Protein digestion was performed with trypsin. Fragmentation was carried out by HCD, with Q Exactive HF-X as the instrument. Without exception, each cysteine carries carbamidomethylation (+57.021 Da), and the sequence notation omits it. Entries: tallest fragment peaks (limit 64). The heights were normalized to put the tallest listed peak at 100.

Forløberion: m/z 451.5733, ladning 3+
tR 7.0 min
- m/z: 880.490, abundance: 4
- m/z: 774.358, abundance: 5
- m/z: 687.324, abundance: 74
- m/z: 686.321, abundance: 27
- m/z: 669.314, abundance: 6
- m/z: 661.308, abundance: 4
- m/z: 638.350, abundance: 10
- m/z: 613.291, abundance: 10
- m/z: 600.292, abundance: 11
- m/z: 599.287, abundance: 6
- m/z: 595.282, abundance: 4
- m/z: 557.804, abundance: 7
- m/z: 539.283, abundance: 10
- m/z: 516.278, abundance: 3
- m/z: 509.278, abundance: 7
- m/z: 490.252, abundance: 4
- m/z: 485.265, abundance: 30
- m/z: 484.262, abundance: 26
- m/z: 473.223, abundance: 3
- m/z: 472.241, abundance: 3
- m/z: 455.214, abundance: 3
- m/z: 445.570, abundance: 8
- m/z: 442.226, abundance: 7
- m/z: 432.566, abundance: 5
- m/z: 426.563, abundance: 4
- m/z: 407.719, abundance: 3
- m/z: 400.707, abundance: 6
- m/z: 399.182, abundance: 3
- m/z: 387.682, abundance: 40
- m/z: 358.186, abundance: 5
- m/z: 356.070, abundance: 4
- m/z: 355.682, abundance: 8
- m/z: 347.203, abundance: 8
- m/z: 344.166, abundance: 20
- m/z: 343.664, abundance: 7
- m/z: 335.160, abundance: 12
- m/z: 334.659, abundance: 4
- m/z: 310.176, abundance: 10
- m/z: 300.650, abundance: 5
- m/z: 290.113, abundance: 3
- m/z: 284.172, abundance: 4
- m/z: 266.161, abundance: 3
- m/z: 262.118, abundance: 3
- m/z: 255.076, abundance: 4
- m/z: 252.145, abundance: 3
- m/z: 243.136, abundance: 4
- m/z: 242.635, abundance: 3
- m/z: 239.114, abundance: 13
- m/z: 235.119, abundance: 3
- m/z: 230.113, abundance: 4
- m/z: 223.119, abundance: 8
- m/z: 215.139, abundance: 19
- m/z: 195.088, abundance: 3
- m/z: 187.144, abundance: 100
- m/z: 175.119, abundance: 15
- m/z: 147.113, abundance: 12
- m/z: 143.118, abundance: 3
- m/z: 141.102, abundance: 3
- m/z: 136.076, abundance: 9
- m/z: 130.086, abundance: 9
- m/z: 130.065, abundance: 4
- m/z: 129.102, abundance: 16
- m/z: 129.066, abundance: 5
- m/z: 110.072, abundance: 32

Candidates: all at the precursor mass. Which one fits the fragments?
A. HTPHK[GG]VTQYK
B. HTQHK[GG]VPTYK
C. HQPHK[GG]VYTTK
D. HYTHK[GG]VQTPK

Best fit: A
Counting the matched b and y ions gives 11 for A, 4 for B, 1 for C and 1 for D.

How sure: 99%
Annotation:
- 110.072: Imm-H
- 129.102: y(1)-H2O
- 239.114: b(2)
- 147.113: y(1)
- 539.283: y(4)
- 310.176: y(2)
- 638.350: y(5)
- 136.076: Imm-Y
- 130.086: y(1)-NH3
- 445.570: precursor-H2O³⁺
- 509.278: y(7)²⁺
- 557.804: y(8)²⁺
- 358.186: b(5)²⁺
- 880.490: y(6)
- 455.214: b(4)-H2O
- 473.223: b(4)
- 407.719: b(6)²⁺